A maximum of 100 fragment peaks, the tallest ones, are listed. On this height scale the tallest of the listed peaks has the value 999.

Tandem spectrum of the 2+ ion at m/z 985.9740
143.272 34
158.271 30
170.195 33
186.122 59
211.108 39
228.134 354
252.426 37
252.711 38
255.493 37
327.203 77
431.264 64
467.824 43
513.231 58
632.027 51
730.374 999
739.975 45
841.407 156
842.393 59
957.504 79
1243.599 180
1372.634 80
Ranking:
1. INVSNAEGNDVQPSDNVAK - 90%
Theoretical neutral mass: 1969.9341 Da
Precursor error: -0.3 ppm
Explained intensity: 82%
Bonds covered: 7 of 18
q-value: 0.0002
Taxon: Trichoplusia ni
Precursor neutral mass: 1969.933 Da
Assigned peaks: 211.108 b2-NH3, 228.134 b2, 327.203 b3, 431.264 y4, 513.231 internal-PSDNV, 730.374 y7, 841.407 y8-NH3, 957.504 y9, 1243.599 y12, 1372.634 y13

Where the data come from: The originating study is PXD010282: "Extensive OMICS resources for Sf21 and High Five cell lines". The study covers Spodoptera frugiperda and Trichoplusia ni. Recorded for this sample: strain: High Five; material: cells; extract: tryptic peptides, high pH reversed-phase prefractionated; method: MaxQuant Andromeda peak list, HCD FTMS. Digest: trypsin. Charge deconvolution was applied to those fragments whose charge was readable.